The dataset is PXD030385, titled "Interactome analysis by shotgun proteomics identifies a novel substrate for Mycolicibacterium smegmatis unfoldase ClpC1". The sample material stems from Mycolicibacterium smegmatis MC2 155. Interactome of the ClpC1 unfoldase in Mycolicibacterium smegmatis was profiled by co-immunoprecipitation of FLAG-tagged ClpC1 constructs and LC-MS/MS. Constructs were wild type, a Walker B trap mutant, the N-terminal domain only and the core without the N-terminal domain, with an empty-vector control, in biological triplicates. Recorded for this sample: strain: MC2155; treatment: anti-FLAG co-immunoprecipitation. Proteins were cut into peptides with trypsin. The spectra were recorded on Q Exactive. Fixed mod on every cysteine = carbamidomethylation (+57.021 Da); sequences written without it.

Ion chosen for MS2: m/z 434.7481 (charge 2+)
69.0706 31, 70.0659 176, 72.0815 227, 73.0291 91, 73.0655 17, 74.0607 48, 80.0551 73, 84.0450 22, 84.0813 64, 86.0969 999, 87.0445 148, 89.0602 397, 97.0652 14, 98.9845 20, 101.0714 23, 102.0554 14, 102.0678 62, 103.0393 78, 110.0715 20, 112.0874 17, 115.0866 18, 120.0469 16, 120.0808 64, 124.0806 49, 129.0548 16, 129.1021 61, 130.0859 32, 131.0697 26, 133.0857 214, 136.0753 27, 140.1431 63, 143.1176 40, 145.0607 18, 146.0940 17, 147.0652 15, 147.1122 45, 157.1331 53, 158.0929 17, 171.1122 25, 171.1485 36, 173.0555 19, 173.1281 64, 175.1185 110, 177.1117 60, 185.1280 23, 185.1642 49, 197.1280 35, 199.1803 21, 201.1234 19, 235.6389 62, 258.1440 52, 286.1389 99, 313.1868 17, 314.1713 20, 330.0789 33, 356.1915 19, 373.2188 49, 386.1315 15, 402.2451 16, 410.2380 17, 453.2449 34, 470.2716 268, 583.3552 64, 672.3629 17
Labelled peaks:
175.1185,y1
373.2188,y3
470.2716,y4
235.6389,y4(2+)
583.3552,y5
173.0555,b2
286.1389,b3
158.0929,y1-17
356.1915,y3-17
453.2449,y4-17
145.0607,a2
258.1440,a3
143.1176,internal GI-28
171.1122,internal GI
70.0659,Imm-P
74.0607,Imm-T
86.0969,Imm-L/I
112.0874,Imm-R-17
Matches: {"DGIIPPTR": "confident"}
Modified residues: none; Elemental formula: C38H65N11O12; Precursor error: +0.3 ppm; Intensity explained: 46%; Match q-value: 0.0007; From protein: 3-oxoacyl-[acyl-carrier-protein] synthase 2 (MSMEG_4328, A0R0B5); Measured neutral mass: 867.482 Da; Order not fixed by the main ion series: D1-G2, P6-T7